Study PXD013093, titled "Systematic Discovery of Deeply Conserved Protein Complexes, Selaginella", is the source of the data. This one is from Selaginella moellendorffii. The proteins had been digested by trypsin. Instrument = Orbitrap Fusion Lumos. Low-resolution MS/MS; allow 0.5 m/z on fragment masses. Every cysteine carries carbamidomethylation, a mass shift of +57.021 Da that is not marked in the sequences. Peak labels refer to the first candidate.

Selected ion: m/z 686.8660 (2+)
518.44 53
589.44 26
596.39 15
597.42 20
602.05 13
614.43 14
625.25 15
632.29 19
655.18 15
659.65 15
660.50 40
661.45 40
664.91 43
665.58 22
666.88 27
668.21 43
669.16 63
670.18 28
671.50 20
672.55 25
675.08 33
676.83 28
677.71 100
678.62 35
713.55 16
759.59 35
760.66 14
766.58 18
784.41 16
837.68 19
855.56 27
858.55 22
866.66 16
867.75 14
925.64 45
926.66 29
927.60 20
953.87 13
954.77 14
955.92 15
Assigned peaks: 518.44 [y4]; 589.44 [y5]; 596.39 [b6-H2O]; 597.42 [b6-NH3]; 614.43 [b6]; 660.50 [y6]; 677.71 [p-H2O^2]; 713.55 [b7]; 759.59 [y7]; 760.66 [y7 M+1]; 766.58 [b8-H2O]; 855.56 [b9]; 858.55 [y8]
Putative peptide: EGSLQVVAAPM(ox)VR (90%)
Modifications: oxidation on M11; Formula: C58H101N17O19S; Theoretical neutral mass: 1371.7180 Da; Precursor mass error: -0.4 ppm; Measured neutral mass: 1371.717 Da; Stretches of unproven order: E1-Q5, P10-R13